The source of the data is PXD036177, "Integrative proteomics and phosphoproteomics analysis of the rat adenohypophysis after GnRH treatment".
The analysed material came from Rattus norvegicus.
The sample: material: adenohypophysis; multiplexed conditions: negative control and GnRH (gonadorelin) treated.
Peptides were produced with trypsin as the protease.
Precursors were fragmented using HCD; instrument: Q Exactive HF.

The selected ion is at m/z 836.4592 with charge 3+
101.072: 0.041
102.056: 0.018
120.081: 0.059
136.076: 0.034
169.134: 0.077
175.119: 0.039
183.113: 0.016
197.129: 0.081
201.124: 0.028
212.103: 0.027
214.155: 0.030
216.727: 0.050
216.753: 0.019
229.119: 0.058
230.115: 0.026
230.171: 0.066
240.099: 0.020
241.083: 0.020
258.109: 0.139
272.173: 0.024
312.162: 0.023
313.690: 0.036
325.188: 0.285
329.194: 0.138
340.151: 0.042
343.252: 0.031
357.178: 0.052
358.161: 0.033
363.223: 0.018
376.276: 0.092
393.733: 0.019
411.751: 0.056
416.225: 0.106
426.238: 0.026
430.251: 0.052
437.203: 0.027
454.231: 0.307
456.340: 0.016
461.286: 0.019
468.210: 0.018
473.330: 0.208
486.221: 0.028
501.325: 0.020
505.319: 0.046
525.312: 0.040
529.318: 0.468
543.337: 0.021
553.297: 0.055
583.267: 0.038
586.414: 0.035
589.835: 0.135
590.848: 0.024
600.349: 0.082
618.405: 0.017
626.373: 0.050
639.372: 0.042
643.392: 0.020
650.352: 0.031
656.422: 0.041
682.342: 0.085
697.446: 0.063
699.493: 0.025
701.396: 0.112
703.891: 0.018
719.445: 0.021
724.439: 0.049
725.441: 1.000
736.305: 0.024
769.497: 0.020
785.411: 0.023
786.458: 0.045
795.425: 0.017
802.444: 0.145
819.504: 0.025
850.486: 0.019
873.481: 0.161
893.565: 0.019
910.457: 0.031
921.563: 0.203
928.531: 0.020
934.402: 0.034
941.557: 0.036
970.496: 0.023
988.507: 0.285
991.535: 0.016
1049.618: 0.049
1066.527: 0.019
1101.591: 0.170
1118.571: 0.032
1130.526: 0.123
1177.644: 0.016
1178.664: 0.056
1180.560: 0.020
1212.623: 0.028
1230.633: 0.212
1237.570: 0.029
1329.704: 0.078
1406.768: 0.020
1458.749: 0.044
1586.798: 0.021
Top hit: (tmt)-EAVPVPVQEVEIDATTALSGPR
Reliability: 0.98
PTMs: a TMT 6/10/11-plex tag on the N-terminus
Error: +3.0 ppm
Intensity explained: 73%
Cleavages seen: 18 of 21
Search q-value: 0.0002
Observed mass: 2506.356 Da
Residues whose order the peaks leave open: E1-A2, P6-V7, A17-L18
Peak assignments:
- y1, 175.119
- y2, 272.173
- y3, 329.194
- y4, 416.225
- y6, 600.349
- y7, 701.396
- y8, 802.444
- y9, 873.481
- y10, 988.507
- y11, 1101.591
- y12, 1230.633
- y13, 1329.704
- y14, 1458.749
- y15, 1586.798
- b2, 430.251
- b3, 529.318
- b4, 626.373
- b5, 725.441
- b7, 921.563
- b8, 1049.618
- b9, 1178.664
- b11, 1406.768
- y8-NH3, 785.411
- y10-H2O, 970.496
- y12-H2O, 1212.623
- a3, 501.325
- a5, 697.446
- a7, 893.565
- internal-VP-CO, 169.134
- internal-LS-H2O, 183.113
- internal-VP, 197.129
- internal-LS, 201.124
- internal-EV, 229.119
- internal-QE-CO, 230.115
- internal-QE-H2O, 240.099
- internal-QE, 258.109
- internal-PVQ, 325.188
- internal-EVE-H2O, 340.151
- internal-VQE, 357.178
- internal-EVE, 358.161
- internal-PVQE, 454.231
- internal-QEVE, 486.221
- internal-PVQEV, 553.297
- internal-PVPVQE, 650.352
- internal-PVQEVE, 682.342
- imm(Q), 101.072
- imm(E), 102.056
- intact tag, 230.171